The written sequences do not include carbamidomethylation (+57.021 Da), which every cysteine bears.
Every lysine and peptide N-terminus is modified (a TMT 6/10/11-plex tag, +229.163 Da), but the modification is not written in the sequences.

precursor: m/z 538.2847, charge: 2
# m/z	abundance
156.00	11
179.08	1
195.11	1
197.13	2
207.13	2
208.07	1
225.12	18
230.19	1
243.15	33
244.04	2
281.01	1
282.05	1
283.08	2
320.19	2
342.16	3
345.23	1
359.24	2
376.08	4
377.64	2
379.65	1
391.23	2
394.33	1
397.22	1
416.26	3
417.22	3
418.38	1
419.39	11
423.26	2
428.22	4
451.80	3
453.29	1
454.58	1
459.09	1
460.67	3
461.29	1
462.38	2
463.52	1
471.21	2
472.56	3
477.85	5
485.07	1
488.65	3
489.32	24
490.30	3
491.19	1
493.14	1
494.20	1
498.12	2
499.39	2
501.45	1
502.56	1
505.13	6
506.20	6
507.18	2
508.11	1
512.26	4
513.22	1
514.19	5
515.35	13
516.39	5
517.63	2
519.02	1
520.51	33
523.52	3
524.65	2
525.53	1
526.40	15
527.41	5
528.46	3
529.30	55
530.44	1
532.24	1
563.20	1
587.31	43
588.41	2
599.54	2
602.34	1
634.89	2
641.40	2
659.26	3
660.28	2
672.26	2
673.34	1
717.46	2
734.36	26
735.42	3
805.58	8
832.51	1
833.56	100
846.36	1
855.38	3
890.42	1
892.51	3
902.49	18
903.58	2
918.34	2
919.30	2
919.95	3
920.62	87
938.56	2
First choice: ELDFVSH
Certainty: 99%
PTMs: only the fixed ones; Calculated monoisotopic mass: 1074.5549 Da; Intensity explained: 65%; Bonds covered: 5 of 6; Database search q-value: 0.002; Protein match: Nucleobindin-1 (NUCB1, Q02818); Location: 88-94; Cleavage: one end was not made by the enzyme
Assigned peaks:
156.00: y(1)
225.12: y(2)-H2O
243.15: y(2)
342.16: y(3)
359.24: b(1)
471.21: y(4)-H2O
489.32: y(4)
490.30: y(4)+i
529.30: prec-H2O²⁺
587.31: b(3)
588.41: b(3)+i
734.36: b(4)
735.42: b(4)+i
833.56: b(5)
892.51: a(6)
902.49: b(6)-H2O
903.58: b(6)-H2O+i
920.62: b(6)

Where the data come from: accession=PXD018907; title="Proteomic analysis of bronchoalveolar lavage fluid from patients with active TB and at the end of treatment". The origin of the sample is Homo sapiens. Exploratory study of the host proteome in bronchoalveolar lavage fluid supernatant from tuberculosis patients, comparing active pretreatment TB cases with clinically cured patients at the end of standard 6-month therapy (one of whom later relapsed). All ten patient samples were multiplexed in a single TMT 10-plex set and fractionated into 10 fractions before LC-MS. Recorded for this sample: material: bronchoalveolar lavage fluid supernatant; mixed groups: active TB pretreatment and end of treatment in one TMT set; extract: albumin and IgG depleted, C18 StageTip fractionated peptides; fraction: fraction 2. Enzyme: trypsin. The mass spectrometer used was Orbitrap Fusion Lumos, with CID as the fragmentation method. Fragments were measured at unit resolution, so match them within 0.5 m/z.